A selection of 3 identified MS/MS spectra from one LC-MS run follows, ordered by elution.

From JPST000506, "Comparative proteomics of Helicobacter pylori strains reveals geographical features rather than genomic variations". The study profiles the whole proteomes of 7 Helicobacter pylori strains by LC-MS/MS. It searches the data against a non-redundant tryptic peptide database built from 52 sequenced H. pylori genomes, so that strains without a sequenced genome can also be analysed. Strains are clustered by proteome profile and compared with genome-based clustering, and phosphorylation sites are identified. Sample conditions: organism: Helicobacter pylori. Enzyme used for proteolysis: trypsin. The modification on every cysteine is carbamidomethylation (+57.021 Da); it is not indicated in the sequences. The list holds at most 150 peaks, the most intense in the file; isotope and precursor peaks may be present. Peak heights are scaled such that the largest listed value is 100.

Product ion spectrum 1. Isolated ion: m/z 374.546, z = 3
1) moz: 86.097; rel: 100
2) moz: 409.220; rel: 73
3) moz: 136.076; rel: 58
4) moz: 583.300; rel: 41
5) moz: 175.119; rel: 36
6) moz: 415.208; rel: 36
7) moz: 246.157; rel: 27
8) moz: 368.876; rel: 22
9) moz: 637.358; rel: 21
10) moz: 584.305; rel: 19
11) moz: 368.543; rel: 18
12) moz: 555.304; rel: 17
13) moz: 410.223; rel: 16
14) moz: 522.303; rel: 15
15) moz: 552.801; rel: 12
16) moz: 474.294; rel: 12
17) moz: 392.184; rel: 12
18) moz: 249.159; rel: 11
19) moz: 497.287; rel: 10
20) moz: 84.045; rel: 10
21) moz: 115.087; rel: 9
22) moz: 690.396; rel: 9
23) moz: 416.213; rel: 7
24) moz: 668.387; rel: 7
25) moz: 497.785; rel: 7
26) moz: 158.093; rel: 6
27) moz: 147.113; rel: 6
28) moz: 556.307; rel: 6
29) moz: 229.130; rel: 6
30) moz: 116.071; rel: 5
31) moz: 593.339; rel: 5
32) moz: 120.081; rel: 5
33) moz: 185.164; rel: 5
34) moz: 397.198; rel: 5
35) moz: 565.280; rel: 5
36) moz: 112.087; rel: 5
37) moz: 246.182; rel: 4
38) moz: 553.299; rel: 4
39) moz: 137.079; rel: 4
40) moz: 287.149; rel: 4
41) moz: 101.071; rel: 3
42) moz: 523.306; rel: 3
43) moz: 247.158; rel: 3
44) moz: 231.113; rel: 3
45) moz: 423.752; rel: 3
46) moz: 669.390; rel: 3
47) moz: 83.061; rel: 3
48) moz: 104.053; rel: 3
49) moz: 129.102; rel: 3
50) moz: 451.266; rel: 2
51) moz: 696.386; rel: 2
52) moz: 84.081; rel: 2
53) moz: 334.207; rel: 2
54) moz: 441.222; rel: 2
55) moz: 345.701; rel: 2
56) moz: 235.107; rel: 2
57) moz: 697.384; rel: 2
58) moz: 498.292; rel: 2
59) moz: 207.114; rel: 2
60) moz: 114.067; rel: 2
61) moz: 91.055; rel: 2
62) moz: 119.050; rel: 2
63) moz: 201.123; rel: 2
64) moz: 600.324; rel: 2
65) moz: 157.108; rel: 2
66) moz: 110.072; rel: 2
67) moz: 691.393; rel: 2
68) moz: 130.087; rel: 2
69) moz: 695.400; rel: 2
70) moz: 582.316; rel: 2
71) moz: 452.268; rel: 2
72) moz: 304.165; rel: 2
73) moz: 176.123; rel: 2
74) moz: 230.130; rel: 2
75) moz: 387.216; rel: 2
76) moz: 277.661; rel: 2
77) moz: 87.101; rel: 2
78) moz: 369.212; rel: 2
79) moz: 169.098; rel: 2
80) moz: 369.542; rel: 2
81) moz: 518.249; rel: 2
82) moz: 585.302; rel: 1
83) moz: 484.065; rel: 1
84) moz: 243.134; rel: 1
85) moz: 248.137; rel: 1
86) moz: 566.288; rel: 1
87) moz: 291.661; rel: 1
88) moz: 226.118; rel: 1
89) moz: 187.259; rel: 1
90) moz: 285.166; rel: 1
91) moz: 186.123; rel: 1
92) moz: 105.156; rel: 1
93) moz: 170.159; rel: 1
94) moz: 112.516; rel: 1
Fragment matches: 175.119 y1; 246.157 y2; 409.220 y3; 522.303 y4; 593.339 y5; 690.396 y6; 345.701 y6 2+; 423.752 y7 2+; 497.287 y8 2+; 600.324 b5; 157.108 y1-H2O; 158.093 y1-NH3; 229.130 y2-NH3; 415.208 b3-NH3; 582.316 b5-H2O; 583.300 b5-NH3; 291.661 b5-H2O 2+; 695.400 b6-H2O; 696.386 b6-NH3; 101.071 a1; 248.137 a2; 368.543 p-H2O 3+; 169.098 int(PA); 207.114 int(YA-CO); 235.107 int(YA); 84.045 imm(Q-NH3); 86.097 imm(L/I); 112.087 imm(R-NH3); 120.081 imm(F); 136.076 imm(Y); 87.101 imm(L/I) iso1; 137.079 imm(Y) iso1; 176.123 y1 iso1; 247.158 y2 iso1; 368.876 p-H2O 3+ iso1; 369.212 p-H2O 3+ iso2; 410.223 y3 iso1; 416.213 b3-NH3 iso1; 497.785 y8 2+ iso1; 498.292 y8 2+ iso2; 523.306 y4 iso1; 584.305 b5-NH3 iso1; 697.384 b6-NH3 iso1
Best hit: QFRPAIYAR, probability 0.99

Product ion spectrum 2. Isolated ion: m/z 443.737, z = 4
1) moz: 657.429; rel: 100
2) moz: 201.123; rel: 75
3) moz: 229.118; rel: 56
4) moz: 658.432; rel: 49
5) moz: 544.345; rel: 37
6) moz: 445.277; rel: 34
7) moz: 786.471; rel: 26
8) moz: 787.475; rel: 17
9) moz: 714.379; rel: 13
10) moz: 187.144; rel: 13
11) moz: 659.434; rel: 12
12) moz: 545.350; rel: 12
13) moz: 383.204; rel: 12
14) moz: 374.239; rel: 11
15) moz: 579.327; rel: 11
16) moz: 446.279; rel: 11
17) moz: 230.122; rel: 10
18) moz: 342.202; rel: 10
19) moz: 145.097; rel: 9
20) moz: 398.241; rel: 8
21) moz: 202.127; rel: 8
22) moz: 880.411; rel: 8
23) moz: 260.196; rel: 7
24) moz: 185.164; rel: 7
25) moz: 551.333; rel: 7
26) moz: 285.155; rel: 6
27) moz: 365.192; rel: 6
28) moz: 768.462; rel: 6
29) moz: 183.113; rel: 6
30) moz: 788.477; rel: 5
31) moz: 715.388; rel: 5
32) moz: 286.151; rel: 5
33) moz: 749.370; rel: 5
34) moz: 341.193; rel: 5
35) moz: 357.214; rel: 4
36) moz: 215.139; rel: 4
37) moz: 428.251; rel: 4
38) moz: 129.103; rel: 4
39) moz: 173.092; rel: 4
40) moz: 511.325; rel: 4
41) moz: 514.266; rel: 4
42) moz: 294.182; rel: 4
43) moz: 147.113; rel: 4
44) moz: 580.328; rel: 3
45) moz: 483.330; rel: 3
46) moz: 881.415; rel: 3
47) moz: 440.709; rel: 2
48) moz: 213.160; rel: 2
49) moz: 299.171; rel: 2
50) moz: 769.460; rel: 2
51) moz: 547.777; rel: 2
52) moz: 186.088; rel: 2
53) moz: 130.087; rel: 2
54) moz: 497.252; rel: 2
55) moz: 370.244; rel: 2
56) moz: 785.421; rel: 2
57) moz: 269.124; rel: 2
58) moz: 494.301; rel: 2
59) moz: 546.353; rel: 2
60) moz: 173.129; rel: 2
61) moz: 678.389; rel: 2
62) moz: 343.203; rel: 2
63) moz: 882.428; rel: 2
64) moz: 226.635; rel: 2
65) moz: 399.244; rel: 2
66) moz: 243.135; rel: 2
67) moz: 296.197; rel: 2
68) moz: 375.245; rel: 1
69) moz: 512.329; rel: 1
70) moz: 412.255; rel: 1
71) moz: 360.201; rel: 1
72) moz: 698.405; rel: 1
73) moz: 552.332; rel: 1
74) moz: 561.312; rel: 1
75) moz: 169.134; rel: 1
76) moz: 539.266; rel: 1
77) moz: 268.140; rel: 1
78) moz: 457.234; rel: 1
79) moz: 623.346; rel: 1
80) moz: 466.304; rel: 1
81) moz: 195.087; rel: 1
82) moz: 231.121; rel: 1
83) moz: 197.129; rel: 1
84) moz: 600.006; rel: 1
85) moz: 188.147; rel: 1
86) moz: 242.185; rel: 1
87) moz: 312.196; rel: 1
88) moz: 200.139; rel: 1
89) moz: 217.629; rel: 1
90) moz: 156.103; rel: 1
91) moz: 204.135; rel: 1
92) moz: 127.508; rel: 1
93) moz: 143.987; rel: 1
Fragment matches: 147.113 y1; 204.135 y2; 341.193 y3; 749.370 y7; 880.411 y8; 440.709 y8 2+; 497.252 y9 2+; 547.777 y10 2+; 286.151 b2; 383.204 b3; 579.327 b5; 678.389 b6; 129.103 y1-H2O; 130.087 y1-NH3; 539.266 y10-NH3 2+; 268.140 b2-H2O; 269.124 b2-NH3; 365.192 b3-H2O; 561.312 b5-H2O; 551.333 a5; 552.332 a5 iso1; 580.328 b5 iso1; 881.415 y8 iso1
Best hit: ERPPVVTIMGHVDHGK, probability 0.90
Probably co-isolated: VELVANLK [z=2] - 229.118 b2; 260.196 y2; 342.202 b3; 374.239 y3; 445.277 y4; 544.345 y5; 657.429 y6; 786.471 y7

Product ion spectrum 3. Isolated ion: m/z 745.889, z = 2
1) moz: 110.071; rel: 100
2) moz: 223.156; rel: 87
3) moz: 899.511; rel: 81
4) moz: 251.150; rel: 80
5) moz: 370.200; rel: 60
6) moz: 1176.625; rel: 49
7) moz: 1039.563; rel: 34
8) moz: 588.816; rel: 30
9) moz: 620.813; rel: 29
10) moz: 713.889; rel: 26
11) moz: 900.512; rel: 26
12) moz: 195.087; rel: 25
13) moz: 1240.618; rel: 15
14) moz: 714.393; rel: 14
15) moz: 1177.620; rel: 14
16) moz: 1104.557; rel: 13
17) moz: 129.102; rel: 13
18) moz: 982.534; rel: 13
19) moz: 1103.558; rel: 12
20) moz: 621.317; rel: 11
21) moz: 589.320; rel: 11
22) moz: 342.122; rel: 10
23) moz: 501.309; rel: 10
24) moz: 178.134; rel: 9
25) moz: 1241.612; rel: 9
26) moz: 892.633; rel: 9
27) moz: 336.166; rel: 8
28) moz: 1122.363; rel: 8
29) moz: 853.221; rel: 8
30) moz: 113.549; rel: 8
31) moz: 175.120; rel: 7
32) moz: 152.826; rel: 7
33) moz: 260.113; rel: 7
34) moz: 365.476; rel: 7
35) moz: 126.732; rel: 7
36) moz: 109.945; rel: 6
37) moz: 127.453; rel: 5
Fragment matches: 175.120 y1; 501.309 y4; 899.511 y8; 1103.558 y10; 1240.618 y11; 620.813 y11 2+; 251.150 b2; 1039.563 y10-CH4SO; 1176.625 y11-CH4SO; 588.816 y11-CH4SO 2+; 370.200 b3-H2O; 223.156 a2; 713.889 p-CH4SO 2+; 195.087 int(HG); 342.122 int(HGM[Oxidation]); 110.071 imm(H); 589.320 y11-CH4SO 2+ iso1; 621.317 y11 2+ iso1; 714.393 p-CH4SO 2+ iso1; 900.512 y8 iso1; 1104.557 y10 iso1; 1177.620 y11-CH4SO iso1; 1241.612 y11 iso1
Best hit: HIHGM[Oxidation]PLGMVLNR, probability 0.90